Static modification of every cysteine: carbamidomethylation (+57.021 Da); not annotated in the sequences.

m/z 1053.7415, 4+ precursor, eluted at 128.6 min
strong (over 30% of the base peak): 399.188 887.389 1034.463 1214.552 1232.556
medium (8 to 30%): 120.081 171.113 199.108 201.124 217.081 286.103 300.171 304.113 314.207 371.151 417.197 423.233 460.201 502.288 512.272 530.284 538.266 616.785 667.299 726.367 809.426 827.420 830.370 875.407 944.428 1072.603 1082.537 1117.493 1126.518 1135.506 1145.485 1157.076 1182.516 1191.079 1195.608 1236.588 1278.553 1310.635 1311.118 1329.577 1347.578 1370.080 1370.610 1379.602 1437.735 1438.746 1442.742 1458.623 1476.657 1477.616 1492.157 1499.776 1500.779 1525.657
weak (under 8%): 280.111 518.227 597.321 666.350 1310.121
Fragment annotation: [(423.233, "y3 +FTR"), (538.266, "y4 +D"), (667.299, "y5 +E"), (830.370, "y6 +Y"), (887.389, "y7 +G"), (1034.463, "y8 +F"), (1135.506, "y9 +T"), (1232.556, "y10 +P"), (616.785, "y10 2+"), (1347.578, "y11 +D"), (1476.657, "y12 +E"), (217.081, "b2 +SE"), (304.113, "b3 +S"), (417.197, "b4 +L"), (530.284, "b5 +L"), (1117.493, "y9-H2O"), (1214.552, "y10-H2O"), (1329.577, "y11-H2O"), (1458.623, "y12-H2O"), (1278.553, "y21-NH3 2+"), (1370.080, "y23-H2O 2+"), (1370.610, "y23-NH3 2+"), (286.103, "b3-H2O"), (399.188, "b4-H2O"), (512.272, "b5-H2O"), (809.426, "b8-H2O"), (1082.537, "b11-H2O"), (1195.608, "b12-H2O"), (1437.735, "b14-H2O"), (1236.588, "b23-H2O 2+"), (1310.121, "b24-H2O 2+"), (502.288, "a5"), (171.113, "internal TP-CO"), (199.108, "internal TP"), (201.124, "internal SL"), (314.207, "internal SLL"), (597.321, "internal PSADIL"), (120.081, "Imm-F"), (1438.746, "b14-H2O isotope")]
Best match: SESLLVTPSADILEPSPHPDMLCFVEDPTFGYEDFTR
Certainty: 0.90
Monoisotopic mass: 4210.9391 Da; Precursor mass error: -0.5 ppm; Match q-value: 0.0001; Species: Homo sapiens; Neutral mass: 4210.937 Da

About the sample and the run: The analysed material came from Homo sapiens. The sample: strain: HepG2; material: cell lysate; extract: anti-Flag pull-down; time: 24 h after adenovirus. Digestion was done with trypsin. Spectra were recorded on Orbitrap Fusion using HCD fragmentation.